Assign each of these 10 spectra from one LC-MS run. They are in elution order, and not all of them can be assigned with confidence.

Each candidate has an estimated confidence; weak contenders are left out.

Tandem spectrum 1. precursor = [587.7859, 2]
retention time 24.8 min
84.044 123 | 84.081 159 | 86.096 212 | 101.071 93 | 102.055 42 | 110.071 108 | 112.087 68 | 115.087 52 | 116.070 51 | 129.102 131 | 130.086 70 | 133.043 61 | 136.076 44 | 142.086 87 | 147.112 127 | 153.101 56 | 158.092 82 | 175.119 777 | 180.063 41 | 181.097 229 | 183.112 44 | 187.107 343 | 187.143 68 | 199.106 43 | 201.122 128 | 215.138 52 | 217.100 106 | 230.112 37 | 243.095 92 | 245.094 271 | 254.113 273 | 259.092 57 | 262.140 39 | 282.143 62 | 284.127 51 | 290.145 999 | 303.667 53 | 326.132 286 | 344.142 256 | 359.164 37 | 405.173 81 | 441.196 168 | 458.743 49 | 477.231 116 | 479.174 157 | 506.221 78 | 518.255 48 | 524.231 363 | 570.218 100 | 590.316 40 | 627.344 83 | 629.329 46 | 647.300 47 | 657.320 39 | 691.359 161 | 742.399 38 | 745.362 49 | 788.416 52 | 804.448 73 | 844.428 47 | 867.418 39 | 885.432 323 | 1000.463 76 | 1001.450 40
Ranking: {"EELRELN(deam)DR": "99%"}
Precursor mass error: -4.5 ppm
Interpreted peaks: 175.119 y1 +R; 290.145 y2 +D; 405.173 y3 +N(deam); 518.255 y4 +L; 647.300 y5 +E; 458.743 y7++ +LR; 259.092 b2 +EE; 657.320 b5 +LRE; 885.432 b7 +LN(deam); 1000.463 b8 +D; 158.092 y1-NH3; 867.418 b7-H2O; 102.055 a1; 629.329 a5; 84.044 immonium E-H2O; 86.096 immonium L/I; 112.087 immonium R-NH3

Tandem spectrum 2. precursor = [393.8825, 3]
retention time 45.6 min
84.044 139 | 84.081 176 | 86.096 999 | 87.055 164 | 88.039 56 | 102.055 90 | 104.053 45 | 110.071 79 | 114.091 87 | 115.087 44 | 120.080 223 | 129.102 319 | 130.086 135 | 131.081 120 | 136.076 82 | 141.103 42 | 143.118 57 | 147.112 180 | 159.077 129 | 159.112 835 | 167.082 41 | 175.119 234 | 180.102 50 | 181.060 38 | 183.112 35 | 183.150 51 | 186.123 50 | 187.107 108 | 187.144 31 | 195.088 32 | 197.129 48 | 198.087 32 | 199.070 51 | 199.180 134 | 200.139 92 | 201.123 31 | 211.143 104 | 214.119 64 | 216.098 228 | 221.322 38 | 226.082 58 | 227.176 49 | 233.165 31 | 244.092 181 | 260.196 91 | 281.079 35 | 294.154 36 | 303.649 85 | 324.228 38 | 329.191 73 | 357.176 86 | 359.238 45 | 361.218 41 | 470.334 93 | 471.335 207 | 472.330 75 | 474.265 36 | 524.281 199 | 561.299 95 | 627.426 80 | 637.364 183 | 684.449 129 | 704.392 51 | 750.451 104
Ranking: {"SVNELIYK(cm)R": "75%"}
Interpreted peaks: 175.119 y1 +R; 361.218 y2 +K(cm); 524.281 y3 +Y; 637.364 y4 +I; 750.451 y5 +L; 187.107 b2 +SV; 159.112 a2; 357.176 int NEL; 84.044 immonium E-H2O; 86.096 immonium L/I; 87.055 immonium N; 102.055 immonium E; 136.076 immonium Y

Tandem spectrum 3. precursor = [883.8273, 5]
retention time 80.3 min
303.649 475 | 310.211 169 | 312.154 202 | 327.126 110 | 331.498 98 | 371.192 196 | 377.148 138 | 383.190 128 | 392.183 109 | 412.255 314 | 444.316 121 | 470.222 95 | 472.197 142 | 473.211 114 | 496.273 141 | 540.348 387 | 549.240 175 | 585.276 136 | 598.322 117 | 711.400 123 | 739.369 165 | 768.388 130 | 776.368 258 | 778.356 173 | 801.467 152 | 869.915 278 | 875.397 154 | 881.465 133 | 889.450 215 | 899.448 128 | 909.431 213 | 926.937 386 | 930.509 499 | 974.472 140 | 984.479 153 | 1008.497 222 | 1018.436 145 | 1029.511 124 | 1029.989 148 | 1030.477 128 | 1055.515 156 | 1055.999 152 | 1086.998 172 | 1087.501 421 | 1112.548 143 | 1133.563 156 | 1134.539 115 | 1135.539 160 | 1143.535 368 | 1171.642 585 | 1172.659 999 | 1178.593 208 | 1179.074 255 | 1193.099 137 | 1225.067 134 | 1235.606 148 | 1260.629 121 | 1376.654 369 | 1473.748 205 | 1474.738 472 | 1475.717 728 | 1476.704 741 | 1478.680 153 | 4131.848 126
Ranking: {"IPVDASKPNPNDVEFDNLYLDM(ox)NGIIHPC(cam)THPEDKPAPK isolated at M+1": "70%", "IPVDASKPNPNDVEFDNLYLDM(ox)N(deam)GIIHPC(cam)THPEDKPAPK": "15%"}
Deamidation and a 13C precursor both add about 1 Da.
Interpreted peaks (best match): 412.255 y4; 540.348 y5 +K; 881.465 y8 +PED; 1376.654 y12; 1029.511 y18++; 1086.998 y19++ +D; 1143.535 y20++ +L; 1225.067 y21++ +Y; 310.211 b3 +IPV; 496.273 b5 +DA; 711.400 b7 +SK; 1476.704 b14; 869.915 b16++ +FD; 926.937 b17++ +N; 1179.074 b21++; 1134.539 y20-H2O++; 974.472 b18-H2O++; 1055.999 b19-H2O++; 1112.548 b20-H2O++; 312.154 int PVD; 327.126 int PND; 383.190 int PVDA; 470.222 int PEDK; 1087.501 y19++ isotope

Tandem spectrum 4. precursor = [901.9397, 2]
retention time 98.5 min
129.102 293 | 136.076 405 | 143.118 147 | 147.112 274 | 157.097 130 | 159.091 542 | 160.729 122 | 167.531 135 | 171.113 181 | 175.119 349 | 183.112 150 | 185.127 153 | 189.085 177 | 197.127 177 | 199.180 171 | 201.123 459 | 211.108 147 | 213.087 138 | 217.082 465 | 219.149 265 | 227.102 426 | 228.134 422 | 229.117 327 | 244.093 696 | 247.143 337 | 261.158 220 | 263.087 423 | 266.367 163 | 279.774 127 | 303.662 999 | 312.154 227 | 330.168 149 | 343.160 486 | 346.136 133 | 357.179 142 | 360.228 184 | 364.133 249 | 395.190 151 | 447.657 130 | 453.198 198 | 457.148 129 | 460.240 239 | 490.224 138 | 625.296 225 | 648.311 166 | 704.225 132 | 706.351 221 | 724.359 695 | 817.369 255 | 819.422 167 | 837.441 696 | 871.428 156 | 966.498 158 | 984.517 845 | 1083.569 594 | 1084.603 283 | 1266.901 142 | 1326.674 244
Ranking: {"GLSHTEVLFVQDLTDE": "99%"}
Precursor mass error: -4.7 ppm
Interpreted peaks: 263.087 y2 +DE; 364.133 y3 +T; 171.113 b2 +GL; 625.296 b6; 724.359 b7 +V; 837.441 b8 +L; 984.517 b9 +F; 1083.569 b10 +V; 1326.674 b12 +QD; 706.351 b7-H2O; 819.422 b8-H2O; 966.498 b9-H2O; 143.118 a2; 312.154 int TEV-H2O; 330.168 int TEV; 343.160 int VQD; 357.179 int QDL; 360.228 int VLF

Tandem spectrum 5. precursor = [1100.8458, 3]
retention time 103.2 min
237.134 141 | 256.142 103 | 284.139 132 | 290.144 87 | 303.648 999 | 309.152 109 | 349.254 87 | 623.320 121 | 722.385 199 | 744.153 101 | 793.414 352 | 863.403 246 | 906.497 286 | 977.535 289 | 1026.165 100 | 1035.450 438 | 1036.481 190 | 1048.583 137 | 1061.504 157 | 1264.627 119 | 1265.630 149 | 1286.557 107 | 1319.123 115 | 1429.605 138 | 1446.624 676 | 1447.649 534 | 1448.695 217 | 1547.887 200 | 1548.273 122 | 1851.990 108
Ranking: {"VHLDSAVALAAESPVNMM(ox)PWQGDTNNMIDR isolated at M+2": "45%", "VHLDSAVALAAESPVNM(ox)MPWQGDTNNMIDR isolated at M+2": "40%"}
Too few site-determining ions to place the modification firmly.
Interpreted peaks (best match): 290.144 y2 +DR; 863.403 y7; 1035.450 y9 +GD; 1446.624 y12 +PWQ; 237.134 b2 +VH; 623.320 b6; 722.385 b7 +V; 793.414 b8 +A; 906.497 b9 +L; 977.535 b10 +A; 1048.583 b11 +A; 1429.605 y12-NH3; 256.142 int PW-CO; 284.139 int PW

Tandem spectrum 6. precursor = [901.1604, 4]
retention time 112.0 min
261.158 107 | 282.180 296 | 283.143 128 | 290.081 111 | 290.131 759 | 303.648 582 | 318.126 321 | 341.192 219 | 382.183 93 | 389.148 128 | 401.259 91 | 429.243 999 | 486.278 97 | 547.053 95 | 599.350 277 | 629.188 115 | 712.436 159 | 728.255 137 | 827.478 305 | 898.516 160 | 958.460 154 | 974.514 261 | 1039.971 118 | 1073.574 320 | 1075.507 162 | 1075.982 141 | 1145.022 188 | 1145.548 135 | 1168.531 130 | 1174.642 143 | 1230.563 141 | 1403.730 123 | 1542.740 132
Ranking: {"MWPLAFGSGM(ox)GLGMAYSNC(cam)QHDFQ(deam)APYLLHGK": "30%", "MWPLAFGSGMGLGM(ox)AYSNC(cam)QHDFQ(deam)APYLLHGK": "20%", "MWPLAFGSGM(ox)GLGMAYSN(deam)C(cam)QHDFQAPYLLHGK": "15%", "MWPLAFGSGM(ox)GLGMAYSNC(cam)Q(deam)HDFQAPYLLHGK": "10%"}
Too few site-determining ions to place the modification firmly.
Interpreted peaks (best match): 341.192 y3 +HGK; 827.478 y7; 898.516 y8 +A; 1174.642 y10 +FQ(deam); 958.460 y16++; 1039.971 y17++ +Y; 1075.507 y18++ +A; 318.126 b2 +MW; 290.131 a2; 282.180 int PLA

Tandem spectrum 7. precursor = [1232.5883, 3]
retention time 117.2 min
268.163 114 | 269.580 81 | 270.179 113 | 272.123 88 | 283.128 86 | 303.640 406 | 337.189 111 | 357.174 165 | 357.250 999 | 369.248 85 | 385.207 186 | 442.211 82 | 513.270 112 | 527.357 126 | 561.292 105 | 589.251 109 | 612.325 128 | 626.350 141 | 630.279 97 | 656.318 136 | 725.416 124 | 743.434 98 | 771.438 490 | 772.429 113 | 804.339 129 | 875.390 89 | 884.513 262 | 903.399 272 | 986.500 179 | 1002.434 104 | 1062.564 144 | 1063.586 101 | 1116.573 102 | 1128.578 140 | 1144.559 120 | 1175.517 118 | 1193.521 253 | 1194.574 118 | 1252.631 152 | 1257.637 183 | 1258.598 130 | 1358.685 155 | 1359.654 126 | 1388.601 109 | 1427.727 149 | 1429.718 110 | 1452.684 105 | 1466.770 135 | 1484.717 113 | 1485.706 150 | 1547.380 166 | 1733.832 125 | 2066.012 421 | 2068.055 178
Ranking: {"LGTTAGQM(ox)C(cam)SGLPGLSSVDINNFGDSINESEGIPLK isolated at M+1": "60%"}
Interpreted peaks: 357.250 y3 +PLK; 527.357 y5 +GI; 743.434 y7 +SE; 986.500 y9 +NE; 1358.685 y13; 1193.521 b12; 1733.832 b18; 725.416 y7-H2O; 1194.574 y23-NH3++; 1175.517 b12-H2O

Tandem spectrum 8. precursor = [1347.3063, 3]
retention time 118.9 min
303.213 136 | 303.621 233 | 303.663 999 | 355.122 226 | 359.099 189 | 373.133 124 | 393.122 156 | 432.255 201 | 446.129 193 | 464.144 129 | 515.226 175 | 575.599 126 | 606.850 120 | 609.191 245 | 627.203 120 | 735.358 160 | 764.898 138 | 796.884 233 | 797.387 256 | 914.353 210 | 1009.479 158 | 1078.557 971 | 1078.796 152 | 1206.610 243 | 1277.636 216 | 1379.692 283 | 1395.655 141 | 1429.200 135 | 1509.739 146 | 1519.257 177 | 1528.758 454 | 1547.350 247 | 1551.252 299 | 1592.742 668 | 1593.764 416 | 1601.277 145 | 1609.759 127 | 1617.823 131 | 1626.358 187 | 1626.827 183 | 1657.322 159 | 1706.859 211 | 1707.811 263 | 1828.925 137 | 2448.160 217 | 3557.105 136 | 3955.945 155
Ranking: {"DTC(cam)SYVNVEDVSGAISHLSLGEIPAM(ox)AQPFVSSEERK isolated at M+1": "75%", "DTC(cam)SYVNVEDVSGAISHLSLGEIPAM(ox)AQ(deam)PFVSSEERK": "10%"}
Deamidation and a 13C precursor both add about 1 Da.
Interpreted peaks (best match): 303.213 y2 +RK; 432.255 y3 +E; 735.358 y6 +SSE; 1078.557 y9 +PFV; 1206.610 y10 +Q; 1277.636 y11 +A; 796.884 y14++ +PAM(ox); 1657.322 y31++; 1706.859 y32++ +V; 464.144 b4; 627.203 b5 +Y; 359.099 b3-H2O; 446.129 b4-H2O; 609.191 b5-H2O; 515.226 int PAM(ox)AQ; 797.387 y14++ isotope

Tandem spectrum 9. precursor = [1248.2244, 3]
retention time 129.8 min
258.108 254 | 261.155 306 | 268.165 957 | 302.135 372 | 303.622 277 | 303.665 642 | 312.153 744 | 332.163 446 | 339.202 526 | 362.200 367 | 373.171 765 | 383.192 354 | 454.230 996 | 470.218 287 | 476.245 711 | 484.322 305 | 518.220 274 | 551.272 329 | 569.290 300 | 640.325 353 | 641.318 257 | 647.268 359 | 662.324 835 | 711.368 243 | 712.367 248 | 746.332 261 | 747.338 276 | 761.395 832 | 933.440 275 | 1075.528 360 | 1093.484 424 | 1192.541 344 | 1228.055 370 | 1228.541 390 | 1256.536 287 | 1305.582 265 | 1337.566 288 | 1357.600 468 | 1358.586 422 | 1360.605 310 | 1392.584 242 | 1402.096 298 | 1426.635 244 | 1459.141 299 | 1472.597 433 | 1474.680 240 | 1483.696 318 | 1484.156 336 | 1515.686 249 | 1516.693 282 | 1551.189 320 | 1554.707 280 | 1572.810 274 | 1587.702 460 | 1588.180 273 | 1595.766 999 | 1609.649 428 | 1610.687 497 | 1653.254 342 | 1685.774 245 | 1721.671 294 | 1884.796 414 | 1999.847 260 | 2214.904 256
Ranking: {"ASVDPVAADLEM(ox)AAGLTDIFQHDTYC(cam)GDVWNTNK isolated at M+2": "80%", "ASVDPVAADLEM(ox)AAGLTDIFQ(deam)HDTYC(cam)GDVWNTNK isolated at M+1": "15%"}
Deamidation and a 13C precursor both add about 1 Da.
Interpreted peaks (best match): 261.155 y2 +NK; 362.200 y3 +T; 476.245 y4 +N; 662.324 y5 +W; 761.395 y6 +V; 933.440 y8 +GD; 1093.484 y9 +C(cam); 1256.536 y10 +Y; 1357.600 y11 +T; 1472.597 y12 +D; 1609.649 y13 +H; 1884.796 y15 +FQ; 1228.055 y21++; 1515.686 y26++; 1551.189 y27++ +A; 373.171 b4; 470.218 b5 +P; 569.290 b6 +V; 640.325 b7 +A; 711.368 b8 +A; 1192.541 b23++; 1392.584 y24-H2O++; 551.272 b6-H2O; 258.108 int AAD; 268.165 int PVA; 302.135 int SVD; 312.153 int VDP; 339.202 int PVAA; 383.192 int DPVA; 454.230 int PVAAD; 712.367 b8 isotope

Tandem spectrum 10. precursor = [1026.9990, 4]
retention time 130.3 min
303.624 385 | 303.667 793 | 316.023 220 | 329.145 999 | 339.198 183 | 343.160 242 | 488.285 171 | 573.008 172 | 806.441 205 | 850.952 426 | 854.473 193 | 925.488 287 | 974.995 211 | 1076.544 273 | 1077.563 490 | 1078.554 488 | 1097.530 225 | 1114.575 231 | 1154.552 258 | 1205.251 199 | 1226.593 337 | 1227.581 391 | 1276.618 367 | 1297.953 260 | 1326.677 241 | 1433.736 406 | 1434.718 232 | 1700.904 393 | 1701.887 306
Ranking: {"NVDVSENEMEEIFHQILQTM(ox)PGIATFSSRPQAVQGGK isolated at M+1": "50%", "NVDVSENEM(ox)EEIFHQILQTMPGIATFSSRPQAVQGGK isolated at M+1": "5%"}
Too few site-determining ions to place the modification firmly.
Interpreted peaks (best match): 488.285 y5; 1114.575 y11; 1433.736 y14 +ATF; 1700.904 y17 +PGI; 850.952 y17++; 974.995 y19++ +TM(ox); 329.145 b3 +NVD; 339.198 int PGIA

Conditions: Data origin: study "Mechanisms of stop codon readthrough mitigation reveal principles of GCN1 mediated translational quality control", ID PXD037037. Species listed for the study: Caenorhabditis elegans and Homo sapiens. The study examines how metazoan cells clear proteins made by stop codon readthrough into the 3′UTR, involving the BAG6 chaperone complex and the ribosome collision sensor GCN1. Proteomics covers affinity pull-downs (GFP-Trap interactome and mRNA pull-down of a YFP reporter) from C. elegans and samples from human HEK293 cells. The protein sample was treated with trypsin for digestion. Fragmentation by HCD; spectra measured on Q Exactive HF.